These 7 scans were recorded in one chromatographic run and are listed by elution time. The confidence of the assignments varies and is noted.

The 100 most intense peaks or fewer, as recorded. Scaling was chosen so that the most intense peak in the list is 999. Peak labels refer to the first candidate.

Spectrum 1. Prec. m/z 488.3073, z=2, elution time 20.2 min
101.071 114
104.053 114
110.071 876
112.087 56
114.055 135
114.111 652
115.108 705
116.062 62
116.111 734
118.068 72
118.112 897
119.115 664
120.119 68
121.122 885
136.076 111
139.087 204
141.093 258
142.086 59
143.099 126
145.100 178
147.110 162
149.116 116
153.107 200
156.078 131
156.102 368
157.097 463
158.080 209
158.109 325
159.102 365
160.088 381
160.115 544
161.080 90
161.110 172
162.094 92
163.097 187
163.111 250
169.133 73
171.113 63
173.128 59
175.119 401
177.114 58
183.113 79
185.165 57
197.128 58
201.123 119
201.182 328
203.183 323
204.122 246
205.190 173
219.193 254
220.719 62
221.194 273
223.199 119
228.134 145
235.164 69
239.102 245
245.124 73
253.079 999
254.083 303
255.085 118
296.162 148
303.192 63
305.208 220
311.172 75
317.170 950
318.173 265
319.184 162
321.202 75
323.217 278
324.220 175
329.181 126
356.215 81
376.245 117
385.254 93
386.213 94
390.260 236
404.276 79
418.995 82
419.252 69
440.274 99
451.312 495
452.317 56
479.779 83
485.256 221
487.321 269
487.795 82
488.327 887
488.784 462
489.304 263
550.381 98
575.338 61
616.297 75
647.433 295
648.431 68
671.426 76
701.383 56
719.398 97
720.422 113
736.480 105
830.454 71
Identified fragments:
* 451.312 = y1
* 550.381 = y2
* 647.433 = y3
* 228.134 = b3
* 329.181 = b4
* 311.172 = b4-H2O
* 101.071 = a2
* 305.208 = intact tag
* 114.111 = tag reporter
* 115.108 = tag reporter
* 116.111 = tag reporter
* 118.112 = tag reporter
* 119.115 = tag reporter
* 120.119 = tag reporter
* 121.122 = tag reporter
* 452.317 = y1 isotope
* 648.431 = y3 isotope
Match: GAVTPVK(itraq8)
Probability: 0.65

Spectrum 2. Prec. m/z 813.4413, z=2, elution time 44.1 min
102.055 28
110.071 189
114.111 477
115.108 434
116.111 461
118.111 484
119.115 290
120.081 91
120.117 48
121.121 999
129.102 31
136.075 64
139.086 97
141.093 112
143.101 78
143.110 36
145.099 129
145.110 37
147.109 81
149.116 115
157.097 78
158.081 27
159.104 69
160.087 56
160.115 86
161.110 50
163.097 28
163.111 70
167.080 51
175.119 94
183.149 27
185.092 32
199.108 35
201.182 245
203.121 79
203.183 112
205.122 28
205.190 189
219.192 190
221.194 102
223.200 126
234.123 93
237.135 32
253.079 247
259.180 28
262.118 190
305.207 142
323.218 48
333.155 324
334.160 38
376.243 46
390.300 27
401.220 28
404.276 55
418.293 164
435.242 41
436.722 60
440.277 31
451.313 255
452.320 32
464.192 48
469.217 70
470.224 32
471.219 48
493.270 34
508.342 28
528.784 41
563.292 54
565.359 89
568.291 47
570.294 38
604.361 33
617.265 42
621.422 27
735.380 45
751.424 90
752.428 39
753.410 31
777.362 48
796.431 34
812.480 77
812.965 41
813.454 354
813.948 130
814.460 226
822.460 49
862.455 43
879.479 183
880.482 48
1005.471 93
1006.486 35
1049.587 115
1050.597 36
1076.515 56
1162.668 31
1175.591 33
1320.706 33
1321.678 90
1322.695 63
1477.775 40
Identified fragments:
* 451.313 = y1
* 508.342 = y2
* 565.359 = y3
* 751.424 = y5
* 822.460 = y6
* 879.479 = y7
* 1049.587 = y9
* 1162.668 = y10
* 262.118 = b2
* 333.155 = b3
* 464.192 = b4
* 862.455 = y7-NH3
* 234.123 = a2
* 102.055 = imm E
* 114.111 = tag reporter
* 115.108 = tag reporter
* 116.111 = tag reporter
* 118.111 = tag reporter
* 119.115 = tag reporter
* 120.117 = tag reporter
* 121.121 = tag reporter
* 334.160 = b3 isotope
* 452.320 = y1 isotope
* 752.428 = y5 isotope
* 880.482 = y7 isotope
* 1050.597 = y9 isotope
Match: NFAMLGIGAGEGGK(itraq8)
Probability: 0.90
Modifications: an iTRAQ 8-plex tag on K14 | Share of listed intensity explained: 47% | Bonds covered: 10 of 13 | Protein's organism: Penaeus vannamei

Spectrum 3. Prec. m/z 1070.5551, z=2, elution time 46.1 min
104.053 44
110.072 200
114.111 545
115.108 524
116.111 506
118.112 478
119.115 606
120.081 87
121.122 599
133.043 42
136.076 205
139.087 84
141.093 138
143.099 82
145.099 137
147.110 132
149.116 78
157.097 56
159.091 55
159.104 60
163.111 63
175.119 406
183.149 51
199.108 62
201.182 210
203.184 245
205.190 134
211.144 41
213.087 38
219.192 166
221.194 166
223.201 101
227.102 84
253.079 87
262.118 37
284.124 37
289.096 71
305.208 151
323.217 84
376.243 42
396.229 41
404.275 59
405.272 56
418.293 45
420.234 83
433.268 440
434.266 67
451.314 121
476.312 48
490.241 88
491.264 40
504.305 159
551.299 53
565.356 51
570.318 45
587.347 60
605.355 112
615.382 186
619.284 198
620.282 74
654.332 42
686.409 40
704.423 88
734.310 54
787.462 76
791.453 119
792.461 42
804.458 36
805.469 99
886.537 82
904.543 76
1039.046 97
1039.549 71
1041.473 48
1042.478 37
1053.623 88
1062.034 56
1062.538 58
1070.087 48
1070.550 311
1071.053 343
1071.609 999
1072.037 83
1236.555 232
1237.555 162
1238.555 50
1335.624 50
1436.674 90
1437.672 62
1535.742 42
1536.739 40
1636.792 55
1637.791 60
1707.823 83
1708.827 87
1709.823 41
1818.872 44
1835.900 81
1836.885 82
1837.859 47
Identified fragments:
* 175.119 = y1
* 490.241 = y3
* 619.284 = y4
* 734.310 = y5
* 1236.555 = y9
* 1335.624 = y10
* 1436.674 = y11
* 1535.742 = y12
* 1636.792 = y13
* 1707.823 = y14
* 433.268 = b1
* 504.305 = b2
* 605.355 = b3
* 704.423 = b4
* 805.469 = b5
* 904.543 = b6
* 587.347 = b3-H2O
* 686.409 = b4-H2O
* 787.462 = b5-H2O
* 886.537 = b6-H2O
* 405.272 = a1
* 476.312 = a2
* 1062.034 = prec-NH3++
* 1070.550 = prec++
* 136.076 = imm Y
* 159.091 = imm W
* 114.111 = tag reporter
* 115.108 = tag reporter
* 116.111 = tag reporter
* 118.112 = tag reporter
* 119.115 = tag reporter
* 121.122 = tag reporter
* 620.282 = y4 isotope
* 1062.538 = prec-NH3++ isotope
* 1071.053 = prec++ isotope
* 1237.555 = y9 isotope
* 1238.555 = y9 2nd isotope
* 1437.672 = y11 isotope
* 1536.739 = y12 isotope
* 1637.791 = y13 isotope
* 1708.827 = y14 isotope
* 1709.823 = y14 2nd isotope
Match: (itraq8)-QATVTVPLYEDEWER
Probability: 0.99
Modifications: an iTRAQ 8-plex tag on the N-terminus | Share of listed intensity explained: 57% | Bonds covered: 10 of 14 | Protein's organism: Penaeus vannamei

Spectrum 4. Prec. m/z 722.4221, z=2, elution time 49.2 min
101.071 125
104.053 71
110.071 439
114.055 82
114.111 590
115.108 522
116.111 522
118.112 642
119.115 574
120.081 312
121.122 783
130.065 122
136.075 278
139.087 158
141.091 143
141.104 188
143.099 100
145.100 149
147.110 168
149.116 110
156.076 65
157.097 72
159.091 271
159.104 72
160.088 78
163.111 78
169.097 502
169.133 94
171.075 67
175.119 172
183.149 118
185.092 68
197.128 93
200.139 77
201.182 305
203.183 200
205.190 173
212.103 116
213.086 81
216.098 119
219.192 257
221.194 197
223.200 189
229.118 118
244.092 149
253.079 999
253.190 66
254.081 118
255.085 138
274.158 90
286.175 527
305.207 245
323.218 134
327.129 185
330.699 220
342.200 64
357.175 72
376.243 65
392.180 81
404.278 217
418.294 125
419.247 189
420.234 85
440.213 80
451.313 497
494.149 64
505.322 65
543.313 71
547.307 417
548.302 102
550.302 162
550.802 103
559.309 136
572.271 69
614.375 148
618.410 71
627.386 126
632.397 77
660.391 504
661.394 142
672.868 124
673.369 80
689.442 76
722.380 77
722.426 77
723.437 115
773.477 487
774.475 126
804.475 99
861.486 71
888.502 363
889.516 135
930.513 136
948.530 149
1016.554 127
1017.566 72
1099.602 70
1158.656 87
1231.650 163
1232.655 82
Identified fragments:
* 286.175 = y3
* 404.278 = b1
* 505.322 = b2
* 618.410 = b3
* 689.442 = b4
* 804.475 = b5
* 861.486 = b6
* 948.530 = b7
* 1158.656 = b9
* 930.513 = b7-H2O
* 114.111 = tag reporter
* 115.108 = tag reporter
* 116.111 = tag reporter
* 118.112 = tag reporter
* 119.115 = tag reporter
* 121.122 = tag reporter
Match: (itraq8)-VTLADGSPIPAV
Probability: 0.90
Modifications: an iTRAQ 8-plex tag on the N-terminus | Share of listed intensity explained: 27% | Bonds covered: 8 of 11 | Protein's organism: Penaeus vannamei

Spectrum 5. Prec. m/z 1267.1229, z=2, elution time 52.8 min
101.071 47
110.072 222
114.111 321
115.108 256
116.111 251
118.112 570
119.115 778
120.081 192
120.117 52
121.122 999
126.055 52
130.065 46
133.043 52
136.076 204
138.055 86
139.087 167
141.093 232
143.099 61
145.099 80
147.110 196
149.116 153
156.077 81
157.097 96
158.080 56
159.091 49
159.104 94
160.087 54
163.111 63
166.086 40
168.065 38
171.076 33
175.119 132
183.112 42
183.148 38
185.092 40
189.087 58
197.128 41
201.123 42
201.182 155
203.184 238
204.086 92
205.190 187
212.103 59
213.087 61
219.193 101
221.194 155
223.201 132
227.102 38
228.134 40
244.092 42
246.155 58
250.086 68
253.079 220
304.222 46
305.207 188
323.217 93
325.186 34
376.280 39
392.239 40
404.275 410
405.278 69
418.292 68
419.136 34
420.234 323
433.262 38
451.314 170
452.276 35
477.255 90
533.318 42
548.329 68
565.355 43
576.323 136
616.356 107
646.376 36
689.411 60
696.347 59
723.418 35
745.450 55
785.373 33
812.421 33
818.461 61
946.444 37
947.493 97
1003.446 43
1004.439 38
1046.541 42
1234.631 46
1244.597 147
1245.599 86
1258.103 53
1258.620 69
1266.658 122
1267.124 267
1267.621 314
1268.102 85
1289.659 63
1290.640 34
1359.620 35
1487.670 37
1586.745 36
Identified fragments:
* 175.119 = y1
* 785.373 = y7
* 1003.446 = y9
* 1244.597 = y12
* 1359.620 = y13
* 1487.670 = y14
* 1586.745 = y15
* 420.234 = b1
* 477.255 = b2
* 576.323 = b3
* 689.411 = b4
* 818.461 = b5
* 947.493 = b6
* 1046.541 = b7
* 1289.659 = b9
* 392.239 = a1
* 548.329 = a3
* 1258.103 = prec-H2O++
* 1258.620 = prec-NH3++
* 1267.124 = prec++
* 244.092 = internal DGA
* 101.071 = imm Q
* 136.076 = imm Y
* 114.111 = tag reporter
* 115.108 = tag reporter
* 116.111 = tag reporter
* 118.112 = tag reporter
* 119.115 = tag reporter
* 120.117 = tag reporter
* 121.122 = tag reporter
* 1245.599 = y12 isotope
* 1267.621 = prec++ isotope
Match: (itraq8)-DGVLEEVQDGALSMSYSTATR
Probability: 0.99
Modifications: an iTRAQ 8-plex tag on the N-terminus | Share of listed intensity explained: 49% | Bonds covered: 12 of 20 | Protein's organism: Penaeus vannamei

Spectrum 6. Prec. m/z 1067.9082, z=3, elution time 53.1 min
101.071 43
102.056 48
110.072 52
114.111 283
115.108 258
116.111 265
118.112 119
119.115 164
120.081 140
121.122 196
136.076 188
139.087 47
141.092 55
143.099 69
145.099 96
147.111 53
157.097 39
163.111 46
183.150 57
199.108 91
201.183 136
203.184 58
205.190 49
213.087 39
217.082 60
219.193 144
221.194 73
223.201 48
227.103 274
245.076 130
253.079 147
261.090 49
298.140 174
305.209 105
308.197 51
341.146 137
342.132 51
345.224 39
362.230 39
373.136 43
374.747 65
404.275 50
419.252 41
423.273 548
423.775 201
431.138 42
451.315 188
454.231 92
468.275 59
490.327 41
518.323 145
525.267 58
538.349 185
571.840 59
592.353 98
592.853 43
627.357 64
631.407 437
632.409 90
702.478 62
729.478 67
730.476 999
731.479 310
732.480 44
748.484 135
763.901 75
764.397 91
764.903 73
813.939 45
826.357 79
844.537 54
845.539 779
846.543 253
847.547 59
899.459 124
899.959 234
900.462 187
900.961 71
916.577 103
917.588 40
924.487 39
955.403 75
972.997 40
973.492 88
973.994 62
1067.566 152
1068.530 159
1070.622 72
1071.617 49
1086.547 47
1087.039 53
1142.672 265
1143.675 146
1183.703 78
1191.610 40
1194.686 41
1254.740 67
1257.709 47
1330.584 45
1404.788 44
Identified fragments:
* 451.315 = y1
* 538.349 = y2
* 748.484 = y4
* 374.747 = y4++
* 845.539 = y5
* 423.273 = y5++
* 916.577 = y6
* 1142.672 = y8
* 571.840 = y8++
* 1257.709 = y9
* 1404.788 = y10
* 362.230 = b1
* 419.252 = b2
* 518.323 = b3
* 631.407 = b4
* 730.476 = b5
* 1070.622 = b8
* 1183.703 = b9
* 1254.740 = b10
* 490.327 = a3
* 702.478 = a5
* 157.097 = internal GV
* 199.108 = internal PE-CO
* 213.087 = internal DP
* 217.082 = internal ED-CO
* 227.103 = internal PE
* 245.076 = internal ED
* 298.140 = internal PEA
* 308.197 = internal PPI
* 341.146 = internal PEN
* 342.132 = internal DPE
* 373.136 = internal AGED
* 431.138 = internal GEDE
* 454.231 = internal PENI
* 525.267 = internal PENIA
* 102.056 = imm E
* 114.111 = tag reporter
* 115.108 = tag reporter
* 116.111 = tag reporter
* 118.112 = tag reporter
* 119.115 = tag reporter
* 121.122 = tag reporter
* 423.775 = y5++ isotope
* 632.409 = b4 isotope
* 731.479 = b5 isotope
* 732.480 = b5 2nd isotope
* 846.543 = y5 isotope
* 847.547 = y5 2nd isotope
* 917.588 = y6 isotope
* 1071.617 = b8 isotope
* 1143.675 = y8 isotope
Match: (itraq8)-GGVLVPENIAGEDEIFDPEAPPISK(itraq8)
Probability: 0.99
Modifications: an iTRAQ 8-plex tag on the N-terminus and an iTRAQ 8-plex tag on K25 | Share of listed intensity explained: 67% | Bonds covered: 16 of 24 | Protein's organism: Penaeus vannamei

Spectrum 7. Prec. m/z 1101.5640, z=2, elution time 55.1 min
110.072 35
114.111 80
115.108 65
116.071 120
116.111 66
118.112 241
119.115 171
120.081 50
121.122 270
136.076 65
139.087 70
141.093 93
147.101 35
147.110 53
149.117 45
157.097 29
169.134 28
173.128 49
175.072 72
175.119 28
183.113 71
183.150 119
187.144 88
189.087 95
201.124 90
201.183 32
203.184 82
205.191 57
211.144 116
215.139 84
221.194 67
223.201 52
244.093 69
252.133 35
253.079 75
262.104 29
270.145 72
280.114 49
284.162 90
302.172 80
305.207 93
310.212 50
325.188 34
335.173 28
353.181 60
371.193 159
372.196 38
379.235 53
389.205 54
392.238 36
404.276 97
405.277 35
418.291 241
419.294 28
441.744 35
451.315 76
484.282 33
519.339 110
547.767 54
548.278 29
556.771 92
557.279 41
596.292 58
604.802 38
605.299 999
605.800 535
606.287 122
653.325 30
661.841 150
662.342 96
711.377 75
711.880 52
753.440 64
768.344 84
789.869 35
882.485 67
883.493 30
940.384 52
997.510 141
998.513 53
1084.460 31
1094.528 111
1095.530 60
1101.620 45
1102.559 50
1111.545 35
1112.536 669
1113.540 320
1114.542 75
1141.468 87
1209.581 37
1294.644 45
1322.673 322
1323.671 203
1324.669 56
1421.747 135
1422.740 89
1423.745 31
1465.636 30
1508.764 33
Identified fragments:
* 280.114 = y3
* 418.291 = b1
* 519.339 = b2
* 753.440 = b4
* 882.485 = b5
* 997.510 = b6
* 1112.536 = b7
* 1209.581 = b8
* 1322.673 = b9
* 1421.747 = b10
* 1508.764 = b11
* 175.072 = y2-H2O
* 262.104 = y3-H2O
* 1094.528 = b7-H2O
* 302.172 = internal TVT
* 310.212 = internal PLV
* 114.111 = tag reporter
* 115.108 = tag reporter
* 116.111 = tag reporter
* 118.112 = tag reporter
* 119.115 = tag reporter
* 121.122 = tag reporter
* 419.294 = b1 isotope
* 883.493 = b5 isotope
* 998.513 = b6 isotope
* 1095.530 = b7-H2O isotope
* 1113.540 = b7 isotope
* 1114.542 = b7 2nd isotope
* 1323.671 = b9 isotope
* 1324.669 = b9 2nd isotope
* 1422.740 = b10 isotope
* 1423.745 = b10 2nd isotope
Match: (itraq8)-LTSFEDDPLVSTVTISSS
Probability: 0.99
Modifications: an iTRAQ 8-plex tag on the N-terminus | Share of listed intensity explained: 42% | Bonds covered: 11 of 17 | Protein's organism: Penaeus vannamei

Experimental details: The biological source of the sample is Penaeus vannamei. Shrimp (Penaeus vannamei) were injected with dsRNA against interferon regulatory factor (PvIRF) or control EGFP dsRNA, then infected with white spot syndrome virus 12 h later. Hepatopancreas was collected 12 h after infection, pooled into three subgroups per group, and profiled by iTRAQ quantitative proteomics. Conditions of this sample: material: hepatopancreas; treatment: white spot syndrome virus infection; time: 12 h post infection. Cleaved with trypsin. Mass spectrometer used: Q Exactive HF.